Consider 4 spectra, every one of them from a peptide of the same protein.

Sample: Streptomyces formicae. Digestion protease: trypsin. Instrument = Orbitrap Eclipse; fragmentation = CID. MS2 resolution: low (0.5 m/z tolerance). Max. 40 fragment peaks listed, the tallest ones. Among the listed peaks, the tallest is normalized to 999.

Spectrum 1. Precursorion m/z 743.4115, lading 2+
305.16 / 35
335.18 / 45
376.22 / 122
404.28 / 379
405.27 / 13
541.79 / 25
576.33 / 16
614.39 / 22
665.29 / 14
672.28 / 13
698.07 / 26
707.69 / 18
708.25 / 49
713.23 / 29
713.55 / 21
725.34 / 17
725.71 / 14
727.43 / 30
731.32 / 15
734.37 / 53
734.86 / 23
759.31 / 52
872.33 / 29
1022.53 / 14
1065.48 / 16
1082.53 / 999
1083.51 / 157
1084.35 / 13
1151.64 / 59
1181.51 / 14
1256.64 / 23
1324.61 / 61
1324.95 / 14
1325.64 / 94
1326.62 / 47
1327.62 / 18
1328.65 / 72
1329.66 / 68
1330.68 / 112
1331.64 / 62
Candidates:
1) (+304.21)-VPIISHAEC(+57.02)R [secure, 99%]
Peaks accounted for: 335.18: y2+; 759.31: y6+; 872.33: y7+; 1082.53: y9+; 541.79: y9++; 404.28: b1+; 614.39: b3+; 727.43: b4+; 1151.64: b8+; 376.22: a1+; 734.37: precursor-H2O++; 405.27: b1+ isotope; 1083.51: y9+ isotope

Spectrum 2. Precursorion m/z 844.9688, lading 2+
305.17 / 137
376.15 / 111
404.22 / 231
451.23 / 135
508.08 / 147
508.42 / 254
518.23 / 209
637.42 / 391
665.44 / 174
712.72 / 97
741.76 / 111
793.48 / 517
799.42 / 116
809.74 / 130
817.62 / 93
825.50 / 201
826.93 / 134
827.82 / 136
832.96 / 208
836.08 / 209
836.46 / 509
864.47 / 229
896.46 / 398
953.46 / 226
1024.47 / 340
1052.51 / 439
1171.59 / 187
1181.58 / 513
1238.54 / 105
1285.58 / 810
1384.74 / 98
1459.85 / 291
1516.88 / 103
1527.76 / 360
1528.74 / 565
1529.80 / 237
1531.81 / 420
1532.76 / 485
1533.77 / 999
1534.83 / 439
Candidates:
1) (+304.21)-VNFC(+57.02)AGVEGK(+304.21) [secure, 99%]
Peaks accounted for: 451.23: y1+; 508.42: y2+; 793.48: y5+; 864.47: y6+; 1024.47: y7+; 1171.59: y8+; 1285.58: y9+; 404.22: b1+; 518.23: b2+; 665.44: b3+; 825.50: b4+; 896.46: b5+; 953.46: b6+; 1052.51: b7+; 1181.58: b8+; 1238.54: b9+; 376.15: a1+; 637.42: a3+ or y3+; 836.08: precursor-H2O++

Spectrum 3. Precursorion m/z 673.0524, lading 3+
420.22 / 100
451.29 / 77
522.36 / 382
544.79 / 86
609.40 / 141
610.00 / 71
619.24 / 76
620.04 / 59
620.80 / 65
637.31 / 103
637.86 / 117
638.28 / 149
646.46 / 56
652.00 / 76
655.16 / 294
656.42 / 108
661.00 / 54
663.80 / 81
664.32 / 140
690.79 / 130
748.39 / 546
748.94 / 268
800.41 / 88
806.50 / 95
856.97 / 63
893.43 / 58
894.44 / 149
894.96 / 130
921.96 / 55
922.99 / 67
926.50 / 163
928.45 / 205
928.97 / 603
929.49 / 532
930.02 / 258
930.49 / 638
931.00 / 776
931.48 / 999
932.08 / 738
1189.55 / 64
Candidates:
1) (+304.21)-TSYK(+304.21)EYDAK(+304.21) [secure, 99%]
Peaks accounted for: 451.29: y1+; 522.36: y2+; 637.31: y3+; 800.41: y4+; 929.49: y5+; 806.50: y8++; 656.42: b3+; 544.79: b4++; 609.40: b5++; 690.79: b6++; 748.39: b7++; 638.28: b3-H2O+

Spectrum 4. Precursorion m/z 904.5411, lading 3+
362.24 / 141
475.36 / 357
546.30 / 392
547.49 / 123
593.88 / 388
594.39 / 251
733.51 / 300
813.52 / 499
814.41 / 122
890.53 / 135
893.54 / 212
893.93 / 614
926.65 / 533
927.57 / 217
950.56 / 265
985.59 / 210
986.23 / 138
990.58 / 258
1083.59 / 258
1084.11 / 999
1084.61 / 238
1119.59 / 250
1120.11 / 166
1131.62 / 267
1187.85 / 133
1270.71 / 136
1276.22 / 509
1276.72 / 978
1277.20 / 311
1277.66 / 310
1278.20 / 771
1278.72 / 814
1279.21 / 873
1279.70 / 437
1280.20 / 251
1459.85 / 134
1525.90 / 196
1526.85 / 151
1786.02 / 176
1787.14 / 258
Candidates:
1) (+304.21)-GIAPVALPTQGTDALIRPGQK(+304.21) [secure, 99%]
Peaks accounted for: 733.51: y4+; 593.88: y8++; 1459.85: y11+; 1786.02: y14+; 893.93: y14++; 985.59: y16++; 1084.11: y18++; 1119.59: y19++; 362.24: b1+; 475.36: b2+; 546.30: b3+; 813.52: b6+; 926.65: b7+; 1525.90: b13+; 990.58: b17++; 1131.62: b20++; 547.49: b3+ isotope; 814.41: b6+ isotope; 927.57: b7+ isotope; 1526.85: b13+ isotope

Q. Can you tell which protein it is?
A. Secreted trypsin-like serine protease (KY5_4673c, A0A291QDB6).

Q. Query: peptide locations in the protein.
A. GIAPVALPTQGTDALIRPGQK (150-170), VPIISHAECR (195-204), TSYKEYDAK (205-213), VNFCAGVEGK (214-223).

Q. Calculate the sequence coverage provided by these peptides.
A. 17%, that is 50 of 293 residues.